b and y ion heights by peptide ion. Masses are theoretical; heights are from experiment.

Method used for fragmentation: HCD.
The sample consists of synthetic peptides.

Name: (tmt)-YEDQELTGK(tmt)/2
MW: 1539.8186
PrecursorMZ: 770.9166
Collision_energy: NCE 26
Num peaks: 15
376.276 7 y1+
393.234 18 b1+
433.297 16 y2+
522.276 19 b2+
534.345 20 y3+
637.303 100 b3+
647.429 22 y4+
765.362 10 b4+
776.472 8 y5+
894.404 19 b5+
904.530 75 y6+
1007.488 14 b6+
1019.557 13 y7+
1108.536 12 b7+
1148.600 15 y8+

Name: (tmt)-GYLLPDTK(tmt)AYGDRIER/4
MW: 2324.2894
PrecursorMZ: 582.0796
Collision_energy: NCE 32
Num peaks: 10
175.119 33 y1+
287.177 33 y4++
450.255 17 b2+
479.939 100 y10+++
550.632 17 y12+++
563.339 50 b3+
676.423 33 b4+
717.733 17 b15+++
825.444 33 y12++
888.503 17 b6+

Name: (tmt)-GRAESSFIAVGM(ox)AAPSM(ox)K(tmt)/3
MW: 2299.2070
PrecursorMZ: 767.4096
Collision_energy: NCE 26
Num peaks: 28
354.202 32 y4++
376.276 3 y1+
389.720 10 y5++
425.239 2 y6++
482.756 2 b7++
498.756 2 y7++
523.311 2 y2+
527.267 3 y8++
539.298 8 b8++
574.817 29 b9++
576.801 3 y9++
610.343 7 y3+
612.320 2 y10++
624.351 37 b10++
652.862 17 b11++
707.396 86 y4+
726.379 27 b12++
730.405 7 b5+
761.898 51 b13++
778.433 19 y5+
797.416 100 b14++
849.470 8 y6+
962.977 2 b17++
1053.527 8 y8+
1077.589 2 b8+
1148.626 3 b9+
1247.695 3 b10+
1304.716 2 b11+

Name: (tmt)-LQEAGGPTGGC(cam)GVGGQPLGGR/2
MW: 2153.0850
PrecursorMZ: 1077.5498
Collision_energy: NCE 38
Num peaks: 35
175.119 65 y1+
232.140 8 y2+
289.162 25 y3+
343.254 95 b1+
402.246 6 y4+
471.313 79 b2+
499.299 70 y5+
600.355 100 b3+
627.357 6 y6+
671.393 55 b4+
684.379 13 y7+
728.414 44 b5+
741.400 30 y8+
785.435 51 b6+
840.469 6 y9+
882.488 3 b7+
897.490 18 y10+
983.536 14 b8+
1040.557 12 b9+
1057.521 9 y11+
1097.579 9 b10+
1114.542 9 y12+
1171.564 20 y13+
1257.609 8 b11+
1272.611 6 y14+
1314.631 9 b12+
1369.664 22 y15+
1413.699 6 b13+
1426.686 14 y16+
1470.721 4 b14+
1483.707 28 y17+
1554.744 19 y18+
1655.801 5 b16+
1683.787 8 y19+
1811.845 6 y20+

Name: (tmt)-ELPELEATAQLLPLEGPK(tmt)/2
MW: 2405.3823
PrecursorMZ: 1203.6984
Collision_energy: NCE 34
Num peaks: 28
359.213 41 b1+
376.276 6 y1+
472.297 64 b2+
473.328 27 y2+
530.350 62 y3+
569.350 3 b3+
659.393 17 y4+
698.392 18 b4+
772.477 3 y5+
811.476 13 b5+
869.529 100 y6+
940.519 18 b6+
982.613 19 y7+
1011.556 12 b7+
1095.698 9 y8+
1112.604 10 b8+
1183.641 9 b9+
1223.756 6 y9+
1294.793 6 y10+
1311.699 15 b10+
1395.841 4 y11+
1424.783 15 b11+
1466.878 5 y12+
1537.867 16 b12+
1595.921 2 y13+
1709.005 1 y14+
1877.047 1 b15+
1935.100 3 y16+